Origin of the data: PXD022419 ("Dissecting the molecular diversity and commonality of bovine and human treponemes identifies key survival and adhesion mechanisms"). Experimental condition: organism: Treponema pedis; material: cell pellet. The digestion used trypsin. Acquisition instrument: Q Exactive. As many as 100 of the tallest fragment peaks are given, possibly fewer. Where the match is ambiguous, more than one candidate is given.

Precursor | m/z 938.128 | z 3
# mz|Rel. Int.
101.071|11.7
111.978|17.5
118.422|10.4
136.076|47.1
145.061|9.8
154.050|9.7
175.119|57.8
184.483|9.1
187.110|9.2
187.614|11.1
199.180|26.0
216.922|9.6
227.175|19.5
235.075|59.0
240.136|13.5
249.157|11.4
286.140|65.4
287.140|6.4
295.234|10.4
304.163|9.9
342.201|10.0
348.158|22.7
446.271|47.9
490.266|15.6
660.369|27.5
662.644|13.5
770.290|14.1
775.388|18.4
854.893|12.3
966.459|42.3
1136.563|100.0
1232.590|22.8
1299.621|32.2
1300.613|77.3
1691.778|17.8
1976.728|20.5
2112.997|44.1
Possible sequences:
1. GDLLDSVYLQQNSFDKVDDAVSVER	90%
PTMs: none; Molecular formula: C121H190N32O45; Monoisotopic mass: 2811.3563 Da; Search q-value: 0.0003; Order not fixed by the main ion series: G1-L3, L4-V7, Y8-F14, D15-D18, A20-V21, S22-V23
Assigned peaks:
101.071 → immonium Q
136.076 → immonium Y
145.061 → a2
175.119 → y1
286.140 → b3
287.140 → y2-NH3
304.163 → y2
342.201 → internal-DLL
490.266 → y4
660.369 → y6
775.388 → y7
966.459 → y17-H2O²⁺
1232.590 → y11
1691.778 → y15-NH3
2112.997 → y18